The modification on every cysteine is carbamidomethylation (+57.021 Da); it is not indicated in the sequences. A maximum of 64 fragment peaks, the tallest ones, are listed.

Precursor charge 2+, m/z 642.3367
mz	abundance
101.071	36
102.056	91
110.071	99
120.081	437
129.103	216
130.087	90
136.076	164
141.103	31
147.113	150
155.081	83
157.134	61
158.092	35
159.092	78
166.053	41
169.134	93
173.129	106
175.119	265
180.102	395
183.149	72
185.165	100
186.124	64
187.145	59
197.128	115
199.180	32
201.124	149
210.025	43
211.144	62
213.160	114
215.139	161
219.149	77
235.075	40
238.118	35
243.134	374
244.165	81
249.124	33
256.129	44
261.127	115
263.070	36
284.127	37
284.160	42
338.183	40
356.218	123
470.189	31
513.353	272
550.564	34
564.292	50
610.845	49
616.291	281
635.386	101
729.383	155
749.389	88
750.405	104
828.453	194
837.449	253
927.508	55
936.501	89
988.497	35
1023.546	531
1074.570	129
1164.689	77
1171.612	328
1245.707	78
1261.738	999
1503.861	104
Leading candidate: LM(ox)SVSDLLAYR
ID confidence: 0.99
Calculated mass: 1282.6591 Da
Mass error: -0.2 ppm
Protein: MIF4G domain-containing protein (Tb11.01.2330, Q383M3)
Position in protein: 21-31
Neutral mass: 1282.659 Da
Order not fixed by the main ion series: L1-M2, L7-A9
Peak annotations: 175.119 = y1 | 338.183 = y2 | 635.386 = y5 | 750.405 = y6 | 837.449 = y7 | 936.501 = y8 | 1023.546 = y9 | 261.127 = b2 | 158.092 = y1-NH3 | 197.128 = b2-CH4SO | 284.160 = b3-CH4SO | 136.076 = immonium Y

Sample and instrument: Source organism: Trypanosoma brucei. Sample details: material: cells; time: bloodstream form. Proteolytic enzyme: trypsin. Source instrument: Q Exactive. Where isotope peaks gave a fragment's charge, it was converted to its singly charged m/z.